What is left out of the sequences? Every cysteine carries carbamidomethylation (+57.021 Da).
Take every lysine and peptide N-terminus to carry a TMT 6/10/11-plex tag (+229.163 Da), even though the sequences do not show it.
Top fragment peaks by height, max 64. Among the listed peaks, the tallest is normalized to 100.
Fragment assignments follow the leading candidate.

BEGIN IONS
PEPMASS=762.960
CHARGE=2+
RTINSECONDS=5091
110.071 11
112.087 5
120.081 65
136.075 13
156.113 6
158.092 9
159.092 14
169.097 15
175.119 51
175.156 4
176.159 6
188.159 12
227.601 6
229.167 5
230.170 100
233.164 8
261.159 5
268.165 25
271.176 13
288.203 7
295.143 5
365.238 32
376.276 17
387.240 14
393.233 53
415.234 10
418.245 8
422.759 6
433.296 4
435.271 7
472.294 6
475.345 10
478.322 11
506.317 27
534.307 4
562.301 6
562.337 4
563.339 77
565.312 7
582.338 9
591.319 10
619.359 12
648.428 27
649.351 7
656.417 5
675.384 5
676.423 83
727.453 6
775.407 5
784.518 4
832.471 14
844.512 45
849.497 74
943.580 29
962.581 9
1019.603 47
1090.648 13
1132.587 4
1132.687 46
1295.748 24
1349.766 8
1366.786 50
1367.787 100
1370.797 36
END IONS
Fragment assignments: 175.119 [y1]; 288.203 [y2]; 435.271 [y3]; 582.338 [y4]; 849.497 [y7]; 962.581 [y8]; 1019.603 [y9]; 1132.687 [y10]; 393.233 [b1]; 506.317 [b2]; 563.339 [b3]; 676.423 [b4]; 844.512 [b6]; 943.580 [b7]; 1090.648 [b8]; 158.092 [y1-NH3]; 271.176 [y2-NH3]; 418.245 [y3-NH3]; 565.312 [y4-NH3]; 832.471 [y7-NH3]; 365.238 [a1]; 478.322 [a2]; 648.428 [a4]; 169.097 [internal PA]; 233.164 [internal FL-CO]; 261.159 [internal FL]; 268.165 [internal GIP]; 295.143 [internal FF]; 415.234 [internal PAVF]; 562.301 [internal PAVFF]; 675.384 [internal PAVFFL]; 112.087 [immonium R-NH3]; 120.081 [immonium F]; 136.075 [immonium Y]; 230.170 [intact tag]
Assignment: YLGIPAVFFLR - 99%
Formula: C74[13C]4H118N15[15N]O15
Theoretical neutral mass: 1523.9067 Da
Matched intensity: 71%
Bond coverage: 9 of 10
Protein match: UDP-glucuronosyltransferase (Ugt1a5, B2RT14)
Protein positions: 159-169
Neutral mass: 1523.905 Da

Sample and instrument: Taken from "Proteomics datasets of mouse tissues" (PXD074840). In terms of species, the sample is from Mus musculus. Conditions of this sample: strain: C57BL/6N; sex: male and female mixed in TMT set. Proteins were subjected to digestion with trypsin. Acquired on Orbitrap Exploris 240 with HCD.